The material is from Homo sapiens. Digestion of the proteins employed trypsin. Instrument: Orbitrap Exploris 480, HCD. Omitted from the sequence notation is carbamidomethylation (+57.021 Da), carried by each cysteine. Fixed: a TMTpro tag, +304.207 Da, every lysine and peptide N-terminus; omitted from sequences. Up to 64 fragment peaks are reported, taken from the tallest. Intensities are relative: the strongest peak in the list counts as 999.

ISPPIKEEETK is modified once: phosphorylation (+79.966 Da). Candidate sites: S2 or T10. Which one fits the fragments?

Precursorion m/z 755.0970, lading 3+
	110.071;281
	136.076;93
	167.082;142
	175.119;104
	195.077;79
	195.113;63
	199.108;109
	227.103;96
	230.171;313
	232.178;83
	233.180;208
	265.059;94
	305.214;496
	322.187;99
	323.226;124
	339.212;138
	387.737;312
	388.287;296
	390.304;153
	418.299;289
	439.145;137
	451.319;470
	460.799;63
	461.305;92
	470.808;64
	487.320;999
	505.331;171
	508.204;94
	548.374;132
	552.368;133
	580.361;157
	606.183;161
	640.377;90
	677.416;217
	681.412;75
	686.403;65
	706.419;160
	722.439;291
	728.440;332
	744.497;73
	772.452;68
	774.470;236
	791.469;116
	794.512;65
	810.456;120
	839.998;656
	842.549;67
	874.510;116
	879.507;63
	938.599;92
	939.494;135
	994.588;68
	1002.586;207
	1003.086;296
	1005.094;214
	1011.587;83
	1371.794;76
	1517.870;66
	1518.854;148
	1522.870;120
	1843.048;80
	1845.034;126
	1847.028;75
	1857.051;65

The modification lies on S2, hence IS[Phospho]PPIKEEETK. A modification at S2 accounts for y2 at 552.368, y9++ at 839.998 and y5 at 939.494, whereas one at T10 does not.

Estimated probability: 0.99
Explained peaks:
305.21 whole tag
390.30 a1
418.30 b1
451.32 y1
487.32 b2-H3PO4
552.37 y2
681.41 y3
686.40 y6++
722.44 precursor-H3PO4+++
791.47 y8++
794.51 b5-H3PO4
810.46 y4
840.00 y9++
874.51 y10-H3PO4++
939.49 y5
1371.79 y6